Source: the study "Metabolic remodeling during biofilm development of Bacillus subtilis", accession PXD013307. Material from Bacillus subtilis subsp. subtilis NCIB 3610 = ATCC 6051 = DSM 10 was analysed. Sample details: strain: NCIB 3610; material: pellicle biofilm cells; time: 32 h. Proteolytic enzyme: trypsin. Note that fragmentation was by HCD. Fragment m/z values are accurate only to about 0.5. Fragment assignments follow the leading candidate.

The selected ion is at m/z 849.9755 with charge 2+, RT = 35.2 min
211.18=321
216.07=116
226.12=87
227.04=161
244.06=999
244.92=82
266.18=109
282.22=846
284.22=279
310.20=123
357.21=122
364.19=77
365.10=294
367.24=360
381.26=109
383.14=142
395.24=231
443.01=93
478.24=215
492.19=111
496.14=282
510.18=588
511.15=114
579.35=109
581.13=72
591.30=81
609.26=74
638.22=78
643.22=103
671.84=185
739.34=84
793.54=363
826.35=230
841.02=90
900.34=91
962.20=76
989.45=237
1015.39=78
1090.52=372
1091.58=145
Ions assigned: y2+ at 284.22, y4+ at 510.18, y5+ at 638.22, y6+ at 739.34, y7+ at 826.35, y8+ at 989.45, y9+ at 1090.52, y14++ at 793.54, b2+ at 211.18, b3+ at 282.22, b4+ at 395.24, b5+ at 496.14, b6+ at 609.26, y2-H2O+ at 266.18, y4-H2O+ at 492.19, b5-H2O+ at 478.24, b6-H2O+ at 591.30, a4+ at 367.24, a6+ at 581.13, precursor-H2O++ at 841.02, y4+ 13C at 511.15, y9+ 13C at 1091.58
Sequence: LPAITLTYSTKPEHK [99%]
Elemental formula: C78H127N19O23
Monoisotopic mass: 1697.9352 Da
Precursor error: +0.7 ppm
Backbone bonds with an ion: 12 of 14
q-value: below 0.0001
Organism: Bacillus subtilis
Order not fixed by the main ion series: P12-E13, H14-K15